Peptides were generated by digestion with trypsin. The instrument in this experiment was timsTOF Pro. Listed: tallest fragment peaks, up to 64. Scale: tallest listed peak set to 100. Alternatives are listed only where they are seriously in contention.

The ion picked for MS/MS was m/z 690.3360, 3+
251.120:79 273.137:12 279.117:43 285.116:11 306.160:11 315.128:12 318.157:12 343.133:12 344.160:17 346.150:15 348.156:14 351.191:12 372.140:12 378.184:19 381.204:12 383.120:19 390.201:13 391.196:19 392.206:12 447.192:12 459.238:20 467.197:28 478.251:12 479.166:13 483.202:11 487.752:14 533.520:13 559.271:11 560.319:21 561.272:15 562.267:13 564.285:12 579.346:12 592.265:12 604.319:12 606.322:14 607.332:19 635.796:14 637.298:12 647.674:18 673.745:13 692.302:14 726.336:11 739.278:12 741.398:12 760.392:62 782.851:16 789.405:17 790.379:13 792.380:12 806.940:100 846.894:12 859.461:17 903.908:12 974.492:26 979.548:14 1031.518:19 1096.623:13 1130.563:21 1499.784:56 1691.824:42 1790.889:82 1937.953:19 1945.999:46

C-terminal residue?
R, that is, arginine.

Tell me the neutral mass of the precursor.
Neutral mass: 2067.986 Da; formula: (m/z − 1.00728) × 3.

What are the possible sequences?
1. MFVDGFLEVGDVAEQEKR: 0.99

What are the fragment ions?
251.120 → a2
279.117 → b2
378.184 → b3
390.201 → int(FLE)
487.752 → y8++
560.319 → y4
760.392 → y6
792.380 → b7-H2O
859.461 → y7
974.492 → y8
1031.518 → y9
1130.563 → y10
1691.824 → y15
1790.889 → y16
1937.953 → y17

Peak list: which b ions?
b2 and b3.

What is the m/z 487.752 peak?
The signal at m/z 487.752 corresponds to y8++, namely the last 8 residues (DVAEQEKR), charge 2+.

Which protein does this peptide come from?
Heat-inducible transcription repressor HrcA (hrcA, B8GXP3), residues 88 to 105.